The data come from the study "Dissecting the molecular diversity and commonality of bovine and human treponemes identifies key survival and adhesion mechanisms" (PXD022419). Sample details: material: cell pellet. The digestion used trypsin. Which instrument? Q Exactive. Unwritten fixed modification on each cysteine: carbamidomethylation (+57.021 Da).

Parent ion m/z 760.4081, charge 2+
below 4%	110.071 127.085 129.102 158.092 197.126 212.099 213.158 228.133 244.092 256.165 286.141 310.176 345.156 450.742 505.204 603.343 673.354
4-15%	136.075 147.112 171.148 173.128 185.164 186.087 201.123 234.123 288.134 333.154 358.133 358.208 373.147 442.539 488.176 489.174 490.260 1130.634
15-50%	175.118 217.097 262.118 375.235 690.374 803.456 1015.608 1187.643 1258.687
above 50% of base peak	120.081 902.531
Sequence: FNAGDIVISLDSLR
Confidence in the match: 99%
Elemental formula: C67H110N18O22 | Calculated monoisotopic mass: 1518.8042 Da | Precursor mass error: -1.7 ppm | Bonds covered: 11 of 13 | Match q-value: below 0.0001 | Protein match: Endoribonuclease YbeY (ybeY, A0AA87TER9) | Order not shown by the fragments: F1-N2, S12-L13
Interpreted peaks: {"120.081": "imm(F)", "902.531": "y8", "262.118": "b2", "803.456": "y7", "375.235": "y3", "690.374": "y6", "1187.643": "y11", "1015.608": "y9", "175.118": "y1", "1258.687": "y12", "234.123": "a2", "201.123": "internal IS", "488.176": "b5-NH3", "186.087": "internal NA", "373.147": "b4-NH3", "333.154": "b3", "185.164": "internal IV-CO", "358.133": "internal NAGD", "490.260": "y4", "358.208": "y3-NH3", "173.128": "internal IS-CO", "1130.634": "y10", "673.354": "y6-NH3", "158.092": "y1-NH3", "603.343": "y5", "505.204": "b5", "244.092": "internal AGD", "213.158": "internal IV"}